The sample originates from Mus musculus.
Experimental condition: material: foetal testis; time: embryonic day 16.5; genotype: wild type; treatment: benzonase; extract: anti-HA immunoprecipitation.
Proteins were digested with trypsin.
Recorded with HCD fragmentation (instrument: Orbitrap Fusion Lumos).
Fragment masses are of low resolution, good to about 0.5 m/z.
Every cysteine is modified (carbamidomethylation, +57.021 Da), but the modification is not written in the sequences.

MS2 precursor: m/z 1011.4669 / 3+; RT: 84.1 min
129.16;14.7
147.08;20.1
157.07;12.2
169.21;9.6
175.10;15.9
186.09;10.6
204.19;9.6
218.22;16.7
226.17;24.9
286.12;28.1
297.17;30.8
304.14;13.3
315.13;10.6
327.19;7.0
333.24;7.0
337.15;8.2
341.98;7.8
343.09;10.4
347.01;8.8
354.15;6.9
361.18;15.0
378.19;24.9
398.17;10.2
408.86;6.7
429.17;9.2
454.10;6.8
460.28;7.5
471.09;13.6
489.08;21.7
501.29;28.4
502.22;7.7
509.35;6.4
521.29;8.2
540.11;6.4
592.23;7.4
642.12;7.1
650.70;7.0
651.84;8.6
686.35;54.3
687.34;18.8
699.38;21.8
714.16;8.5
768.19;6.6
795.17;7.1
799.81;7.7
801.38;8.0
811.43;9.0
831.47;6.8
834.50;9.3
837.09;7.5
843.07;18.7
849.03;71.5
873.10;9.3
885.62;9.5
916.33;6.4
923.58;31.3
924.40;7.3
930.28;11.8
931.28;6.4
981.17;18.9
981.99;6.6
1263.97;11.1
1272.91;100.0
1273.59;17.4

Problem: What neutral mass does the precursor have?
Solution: Result 3031.379 Da; calc: (m/z − 1.00728) × 3.

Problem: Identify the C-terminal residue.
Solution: It is lysine (K).

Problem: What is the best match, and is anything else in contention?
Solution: SSEGQPQATWDTGASSSGPFPRDPELEAK (0.99)

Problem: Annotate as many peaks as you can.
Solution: y1-H2O (129.16) | y1 or a2 (147.08) | b2-H2O (157.07) | b2 (175.10) | y2 (218.22) | b3-H2O (286.12) | b3 (304.14) | a4 (333.24) | b4-H2O (343.09) | b4 (361.18) | y4 (460.28) | b5 (489.08) | y6 (686.35) | y6 iso1 (687.34) | y7 (801.38) | y24³⁺ (849.03) | y17²⁺ (873.10) | b19²⁺ (916.33) | y18²⁺ (923.58) | y19²⁺ or b20-H2O²⁺ (981.17) | y24²⁺ (1272.91)

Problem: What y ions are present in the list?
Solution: y2, y4, y6, y7, y17, y18 and y24.